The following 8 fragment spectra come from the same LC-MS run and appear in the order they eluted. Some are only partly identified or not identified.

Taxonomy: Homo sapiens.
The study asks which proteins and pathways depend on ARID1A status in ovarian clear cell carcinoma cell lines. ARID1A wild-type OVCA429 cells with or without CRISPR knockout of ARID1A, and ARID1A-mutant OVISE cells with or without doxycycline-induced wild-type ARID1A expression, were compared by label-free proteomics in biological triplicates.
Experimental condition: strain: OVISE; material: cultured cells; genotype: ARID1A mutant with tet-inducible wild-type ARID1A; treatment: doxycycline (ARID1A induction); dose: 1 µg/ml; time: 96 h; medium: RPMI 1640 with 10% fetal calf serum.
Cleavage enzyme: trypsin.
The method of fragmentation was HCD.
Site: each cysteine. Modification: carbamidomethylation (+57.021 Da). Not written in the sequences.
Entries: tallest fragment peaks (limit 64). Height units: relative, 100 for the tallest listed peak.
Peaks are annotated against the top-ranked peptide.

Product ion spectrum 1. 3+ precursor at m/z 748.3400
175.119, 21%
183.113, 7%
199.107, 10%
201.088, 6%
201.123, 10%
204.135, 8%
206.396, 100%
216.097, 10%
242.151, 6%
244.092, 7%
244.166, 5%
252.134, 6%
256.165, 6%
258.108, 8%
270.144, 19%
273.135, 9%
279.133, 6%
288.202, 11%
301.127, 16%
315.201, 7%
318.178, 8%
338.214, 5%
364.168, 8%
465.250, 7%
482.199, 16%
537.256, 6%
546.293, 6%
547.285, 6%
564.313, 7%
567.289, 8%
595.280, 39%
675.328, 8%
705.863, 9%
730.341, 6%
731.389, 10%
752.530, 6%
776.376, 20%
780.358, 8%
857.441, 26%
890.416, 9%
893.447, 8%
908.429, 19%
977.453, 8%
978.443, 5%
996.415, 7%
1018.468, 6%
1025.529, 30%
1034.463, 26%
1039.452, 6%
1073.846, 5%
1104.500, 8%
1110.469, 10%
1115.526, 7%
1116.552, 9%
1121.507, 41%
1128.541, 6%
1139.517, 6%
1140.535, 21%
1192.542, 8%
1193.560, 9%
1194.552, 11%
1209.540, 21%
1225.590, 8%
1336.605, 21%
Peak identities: {"b11": 1121.507, "b5": 595.280, "y9": 1034.463, "y1": 175.119, "y6": 776.376, "internal-PTA": 270.144, "b4": 482.199, "y2": 288.202, "internal-GAS": 216.097, "y7": 890.416, "y8": 977.453, "y11": 1192.542, "y5": 675.328, "b11-NH3": 1104.500, "internal-AEG": 258.108, "a5": 567.289, "y4": 546.293, "internal-PTA-H2O": 252.134}
Rank 1: ESQHIPTAEGASGSNTEEEIR at M+1 (confidence 90%)

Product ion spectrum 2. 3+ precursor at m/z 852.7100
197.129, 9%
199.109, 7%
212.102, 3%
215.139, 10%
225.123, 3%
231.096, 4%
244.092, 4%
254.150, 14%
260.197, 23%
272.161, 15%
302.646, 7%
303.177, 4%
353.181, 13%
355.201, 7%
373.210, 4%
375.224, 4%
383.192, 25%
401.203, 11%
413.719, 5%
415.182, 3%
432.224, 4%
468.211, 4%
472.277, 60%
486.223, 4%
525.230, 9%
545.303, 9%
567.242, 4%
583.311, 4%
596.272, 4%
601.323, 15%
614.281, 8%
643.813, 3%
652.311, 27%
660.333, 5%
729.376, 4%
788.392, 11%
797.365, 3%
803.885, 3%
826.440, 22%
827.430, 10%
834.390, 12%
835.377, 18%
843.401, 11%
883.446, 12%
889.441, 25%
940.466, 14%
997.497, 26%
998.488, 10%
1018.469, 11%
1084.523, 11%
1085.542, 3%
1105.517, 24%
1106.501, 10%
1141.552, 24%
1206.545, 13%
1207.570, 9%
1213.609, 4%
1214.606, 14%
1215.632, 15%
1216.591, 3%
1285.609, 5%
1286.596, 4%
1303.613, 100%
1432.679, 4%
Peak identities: {"y4": 472.277, "y11": 997.497, "y13": 1141.552, "y2": 260.197, "y8": 826.440, "y5": 601.323, "y10": 940.466, "b3-H2O": 353.181, "y9": 883.446, "y12": 1084.523, "a2": 215.139, "b5-H2O": 525.230, "b6": 614.281, "y8^2+": 413.719, "b6-H2O": 596.272, "internal-DGA": 244.092, "b4-H2O": 468.211, "internal-PGAEPD": 567.242, "y5-H2O": 583.311, "y7": 729.376, "b4": 486.223, "y3": 375.224, "y21-H2O^2+": 797.365, "internal-GGP": 212.102, "b2-H2O": 225.123}
Rank 1: ELQDGAESN[Deamidated]GGGGGGGAGSGGGPGAEPDLK (confidence 75%); ELQDGAESNGGGGGGGAGSGGGPGAEPDLK at M+1 (confidence 10%)
The 1 Da shift has two readings: isotope or deamidation.

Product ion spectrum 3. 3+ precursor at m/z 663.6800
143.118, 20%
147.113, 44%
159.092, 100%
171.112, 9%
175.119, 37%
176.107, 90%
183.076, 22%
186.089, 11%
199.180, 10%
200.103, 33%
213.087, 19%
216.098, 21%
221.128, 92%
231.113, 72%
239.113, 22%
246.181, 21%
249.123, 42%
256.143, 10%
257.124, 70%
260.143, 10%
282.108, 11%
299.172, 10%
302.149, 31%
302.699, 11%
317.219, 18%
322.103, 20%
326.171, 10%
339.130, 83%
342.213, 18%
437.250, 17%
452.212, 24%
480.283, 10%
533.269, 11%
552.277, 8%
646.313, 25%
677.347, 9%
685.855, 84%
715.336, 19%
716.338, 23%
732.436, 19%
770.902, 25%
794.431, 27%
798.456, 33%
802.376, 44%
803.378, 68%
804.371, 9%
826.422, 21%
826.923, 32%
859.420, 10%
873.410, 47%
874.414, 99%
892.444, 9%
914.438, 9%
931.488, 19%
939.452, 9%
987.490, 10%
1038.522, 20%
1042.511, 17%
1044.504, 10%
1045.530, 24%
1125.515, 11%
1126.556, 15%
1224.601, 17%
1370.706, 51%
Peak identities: {"a2": 221.128, "y12^2+": 685.855, "b2-H2O": 231.113, "internal-AQG": 257.124, "y12": 1370.706, "y1": 147.113, "b2": 249.123, "y15-NH3^2+ isotope": 826.923, "b3-H2O": 302.149, "y7": 794.431, "y14^2+": 770.902, "y9": 1045.530, "y2": 246.181, "y15-NH3^2+": 826.422, "y8": 931.488, "y3": 317.219, "y4": 480.283, "internal-LPD": 326.171, "internal-QGL": 299.172, "y12-NH3^2+": 677.347}
Rank 1: FTAQGLPDLNHSQVYAVK at M+1 (confidence 90%)

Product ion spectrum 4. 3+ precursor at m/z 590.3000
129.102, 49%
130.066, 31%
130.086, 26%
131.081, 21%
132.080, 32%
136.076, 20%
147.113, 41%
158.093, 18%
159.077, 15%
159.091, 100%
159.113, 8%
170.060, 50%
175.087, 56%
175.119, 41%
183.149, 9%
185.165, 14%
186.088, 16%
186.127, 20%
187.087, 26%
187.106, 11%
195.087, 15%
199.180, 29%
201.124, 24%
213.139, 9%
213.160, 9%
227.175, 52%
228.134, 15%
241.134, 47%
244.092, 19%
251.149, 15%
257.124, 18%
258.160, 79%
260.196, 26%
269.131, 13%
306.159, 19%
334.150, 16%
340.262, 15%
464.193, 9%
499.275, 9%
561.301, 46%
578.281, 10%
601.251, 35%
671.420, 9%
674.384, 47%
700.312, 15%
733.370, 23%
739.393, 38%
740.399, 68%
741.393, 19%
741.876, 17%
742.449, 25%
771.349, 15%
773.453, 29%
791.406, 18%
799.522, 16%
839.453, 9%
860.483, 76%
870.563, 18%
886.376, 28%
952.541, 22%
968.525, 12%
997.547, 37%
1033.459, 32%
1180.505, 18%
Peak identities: {"Imm-W": 159.091, "a2": 258.160, "y8": 860.483, "y6": 674.384, "y5": 561.301, "y1": 175.119, "y9": 997.547, "y7": 773.453, "y13-NH3^2+": 733.370, "y1-NH3": 158.093, "y14^2+": 791.406, "y13^2+": 741.876, "y9^2+": 499.275}
Rank 1: WVQDELHSVLGLSER at M+1 (confidence 70%); WVQ[Deamidated]DELHSVLGLSER (confidence 20%)
The 1 Da shift has two readings: isotope or deamidation.

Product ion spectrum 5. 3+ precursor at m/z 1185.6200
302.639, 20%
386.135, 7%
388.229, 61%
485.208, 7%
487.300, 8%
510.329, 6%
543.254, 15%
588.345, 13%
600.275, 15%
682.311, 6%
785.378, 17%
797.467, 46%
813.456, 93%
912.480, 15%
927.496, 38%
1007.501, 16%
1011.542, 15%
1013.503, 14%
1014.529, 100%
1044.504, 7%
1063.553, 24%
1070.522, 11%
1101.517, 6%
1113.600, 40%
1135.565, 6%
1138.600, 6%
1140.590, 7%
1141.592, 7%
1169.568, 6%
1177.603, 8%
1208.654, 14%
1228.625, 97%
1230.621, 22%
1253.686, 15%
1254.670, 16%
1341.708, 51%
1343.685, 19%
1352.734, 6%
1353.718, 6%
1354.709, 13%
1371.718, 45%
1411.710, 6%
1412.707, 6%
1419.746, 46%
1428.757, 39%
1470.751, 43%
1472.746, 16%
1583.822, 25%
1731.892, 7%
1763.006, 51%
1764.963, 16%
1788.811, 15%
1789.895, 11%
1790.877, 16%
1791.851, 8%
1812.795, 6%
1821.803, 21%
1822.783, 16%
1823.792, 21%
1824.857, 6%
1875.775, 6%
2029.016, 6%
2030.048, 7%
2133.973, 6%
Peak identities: {"y10": 1014.529, "y12": 1228.625, "y8": 813.456, "y4": 388.229, "y13": 1341.708, "b26^2+": 1419.746, "b12": 1371.718, "y14": 1470.751, "y11": 1113.600, "b13": 1428.757, "y9": 927.496, "y15": 1583.822, "y20^2+": 1063.553, "b17^2+": 912.480, "internal-PPSNF": 543.254, "b11": 1208.654, "y6": 588.345, "b12-NH3": 1354.709, "y5": 487.300, "y19": 2029.016, "b13-NH3 isotope": 1412.707, "b13-NH3": 1411.710, "b12-H2O": 1353.718, "internal-PQNLND": 682.311}
Rank 1: LITKPQNLNDAYGPPSNFLEIDVSNPQTVGVGR at M+1 (confidence 90%)

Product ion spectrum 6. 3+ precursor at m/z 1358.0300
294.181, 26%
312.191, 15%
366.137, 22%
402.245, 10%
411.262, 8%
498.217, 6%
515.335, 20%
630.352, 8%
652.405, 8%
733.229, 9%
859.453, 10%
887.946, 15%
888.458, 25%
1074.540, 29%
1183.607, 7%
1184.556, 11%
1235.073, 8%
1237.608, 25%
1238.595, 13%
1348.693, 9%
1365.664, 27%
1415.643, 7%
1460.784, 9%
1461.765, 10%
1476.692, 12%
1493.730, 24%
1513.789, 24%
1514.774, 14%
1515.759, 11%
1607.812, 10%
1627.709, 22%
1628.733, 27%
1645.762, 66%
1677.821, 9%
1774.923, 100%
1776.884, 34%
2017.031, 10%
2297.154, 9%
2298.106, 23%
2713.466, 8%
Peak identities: {"y16": 1774.923, "b15": 1645.762, "y10": 1074.540, "y12": 1365.664, "b15-NH3": 1628.733, "internal-PIT-H2O": 294.181, "y11": 1237.608, "y13": 1493.730, "y5": 515.335, "y16^2+": 887.946, "internal-PIT": 312.191, "y13-NH3": 1476.692, "b11": 1184.556, "y8": 859.453, "y4": 402.245, "b21": 2297.154, "internal-SIPI": 411.262, "internal-PITVLQ": 652.405, "y6": 630.352}
Rank 1: DNNTGATYPHLNFSIPITVLQPALQQYSQTQDLGGLR at M+1 (confidence 85%)

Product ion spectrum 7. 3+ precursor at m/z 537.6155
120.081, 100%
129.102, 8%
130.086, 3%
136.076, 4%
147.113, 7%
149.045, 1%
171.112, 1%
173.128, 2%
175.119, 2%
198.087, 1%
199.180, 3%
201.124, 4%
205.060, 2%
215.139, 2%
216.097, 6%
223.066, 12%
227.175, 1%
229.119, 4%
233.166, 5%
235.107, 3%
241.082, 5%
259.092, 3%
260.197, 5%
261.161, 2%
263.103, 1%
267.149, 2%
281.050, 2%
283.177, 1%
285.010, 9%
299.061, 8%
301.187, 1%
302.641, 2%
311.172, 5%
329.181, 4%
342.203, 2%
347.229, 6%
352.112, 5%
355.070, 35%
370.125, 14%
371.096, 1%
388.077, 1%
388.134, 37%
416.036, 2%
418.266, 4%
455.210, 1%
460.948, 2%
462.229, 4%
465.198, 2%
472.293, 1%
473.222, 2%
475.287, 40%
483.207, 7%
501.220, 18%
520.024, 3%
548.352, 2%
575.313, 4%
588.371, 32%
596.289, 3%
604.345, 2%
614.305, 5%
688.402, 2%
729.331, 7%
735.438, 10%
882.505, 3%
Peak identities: {"Imm-F": 120.081, "y5": 475.287, "b3": 388.134, "y6": 588.371, "b4": 501.220, "b3-H2O": 370.125, "y7": 735.438, "y1-H2O": 129.102, "y1": 147.113, "b6": 729.331, "b4-H2O": 483.207, "internal-GAS": 216.097, "y3": 347.229, "internal-FL-CO": 233.166, "b5": 614.305, "b2-H2O": 241.082, "y2": 260.197, "internal-ID": 229.119, "y4-NH3^2+": 201.124, "y4": 418.266, "internal-LGAS": 329.181, "internal-II-CO": 199.180, "b5-H2O": 596.289, "b2": 259.092, "internal-DF-CO": 235.107, "y8": 882.505, "y1-NH3": 130.086, "a4": 473.222, "internal-IID": 342.203, "internal-FL": 261.161, "internal-DF": 263.103, "internal-GAS-H2O": 198.087, "internal-II": 227.175, "internal-LG": 171.112}
Rank 1: [Acetyl]-ESEIIDFFLGASLK (confidence 99%)

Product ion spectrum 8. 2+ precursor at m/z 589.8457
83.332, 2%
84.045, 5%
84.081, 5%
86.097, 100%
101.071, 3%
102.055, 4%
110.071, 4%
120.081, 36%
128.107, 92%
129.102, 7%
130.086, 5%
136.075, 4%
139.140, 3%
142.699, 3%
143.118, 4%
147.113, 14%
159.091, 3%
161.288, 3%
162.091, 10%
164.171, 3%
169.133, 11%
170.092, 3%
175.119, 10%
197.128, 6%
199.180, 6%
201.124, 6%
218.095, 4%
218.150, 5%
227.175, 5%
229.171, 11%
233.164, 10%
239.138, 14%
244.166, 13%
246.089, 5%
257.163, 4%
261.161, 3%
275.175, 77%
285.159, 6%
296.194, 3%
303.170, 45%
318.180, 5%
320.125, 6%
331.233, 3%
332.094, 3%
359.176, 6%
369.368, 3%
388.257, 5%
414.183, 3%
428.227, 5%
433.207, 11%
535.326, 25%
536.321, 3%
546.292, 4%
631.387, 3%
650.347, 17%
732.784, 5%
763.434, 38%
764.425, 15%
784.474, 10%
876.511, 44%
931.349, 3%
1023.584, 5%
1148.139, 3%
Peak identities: {"Imm-L/I": 86.097, "a1": 128.107, "a2": 275.175, "b2": 303.170, "y8": 876.511, "y7": 763.434, "Imm-F": 120.081, "y5": 535.326, "y6": 650.347, "y1": 147.113, "internal-IDFG": 433.207, "internal-FL-CO": 233.164, "y1-H2O": 129.102, "b2-H2O": 285.159, "y2-NH3": 201.124, "internal-DFG": 320.125, "internal-LI-CO": 199.180, "internal-FGL": 318.180, "y9": 1023.584, "y4": 388.257, "y2": 218.150, "y1-NH3": 130.086, "Imm-K-NH3": 84.081, "internal-LI": 227.175, "y3": 331.233, "internal-FL": 261.161}
Rank 1: [Acetyl]-LFLIDFGLAK (confidence 99%)